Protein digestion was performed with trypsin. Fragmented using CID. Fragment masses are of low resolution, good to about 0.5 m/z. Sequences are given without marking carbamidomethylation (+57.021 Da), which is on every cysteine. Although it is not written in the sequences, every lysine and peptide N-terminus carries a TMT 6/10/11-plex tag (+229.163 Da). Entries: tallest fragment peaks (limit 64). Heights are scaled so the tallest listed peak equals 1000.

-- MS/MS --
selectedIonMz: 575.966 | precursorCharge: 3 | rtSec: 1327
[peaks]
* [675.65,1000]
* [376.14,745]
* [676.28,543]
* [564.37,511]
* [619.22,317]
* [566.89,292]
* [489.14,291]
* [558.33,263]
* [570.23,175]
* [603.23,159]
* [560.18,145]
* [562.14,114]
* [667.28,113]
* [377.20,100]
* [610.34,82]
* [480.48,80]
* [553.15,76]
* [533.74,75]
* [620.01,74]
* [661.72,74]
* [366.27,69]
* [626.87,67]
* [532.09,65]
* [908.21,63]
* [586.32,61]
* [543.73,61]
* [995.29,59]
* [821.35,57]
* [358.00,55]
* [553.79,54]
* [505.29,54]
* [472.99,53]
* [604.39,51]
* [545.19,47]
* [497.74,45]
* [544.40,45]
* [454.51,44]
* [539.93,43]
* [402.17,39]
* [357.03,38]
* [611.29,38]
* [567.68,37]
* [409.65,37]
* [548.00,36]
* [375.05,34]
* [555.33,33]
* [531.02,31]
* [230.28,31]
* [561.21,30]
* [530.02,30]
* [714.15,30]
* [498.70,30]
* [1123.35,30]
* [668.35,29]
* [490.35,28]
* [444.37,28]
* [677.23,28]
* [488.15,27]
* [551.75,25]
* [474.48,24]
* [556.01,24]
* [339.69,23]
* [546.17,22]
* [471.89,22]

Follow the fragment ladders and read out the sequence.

The 3+ precursor at m/z 575.966 corresponds to a neutral mass of 1724.876 Da.

Reading the y ions from the C-terminus, with water plus a proton (19.018) as the start:
y1 376.14: +357.12 = K(+229.16)
y2 489.14: +113.00 = L/I
y3 603.23: +114.09 = N
Gap from the last y ion to MH+: 1122.65 = a stretch that the mass alone does not identify

b ladder as read from the N-terminus, with a proton (1.007) as the base:
b1 358.00: +356.99 = Q with the terminal +229.16
b? 821.35: +463.35 = a stretch that the mass alone does not identify
b? 908.21: +86.86 = S
b? 995.29: +87.08 = S
b? 1123.35: +128.06 = Q
From the final b ion to the full peptide (MH+, water subtracted): 584.52 = a stretch that the mass alone does not identify

Sequence with mass gaps: Q<gap 463.35>SSQNLK. L = Leu or Ile.

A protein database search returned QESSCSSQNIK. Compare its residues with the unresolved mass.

463.35: ESSC[Carbamidomethyl], 463.137 by calculation
Whole peptide: calculated 1724.877 Da, measured 1724.876.

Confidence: 99%
Annotated peaks:
| m/z | ion |
|---|---|
| 358.00 | b1 |
| 376.14 | y1 |
| 377.20 | y1 13C |
| 409.65 | y5^2 |
| 454.51 | b6^2 |
| 489.14 | y2 |
| 562.14 | b8^2 |
| 570.23 | precursor-H2O^3 |
| 603.23 | y3 |
| 604.39 | y3 13C |
| 610.34 | b9-H2O^2 |
| 619.22 | b9^2 |
| 667.28 | b10-NH3^2 or b10-H2O^2 |
| 675.65 | b10^2 |
| 821.35 | b5 |
| 908.21 | b6 |
| 995.29 | b7 |
| 1123.35 | b8 |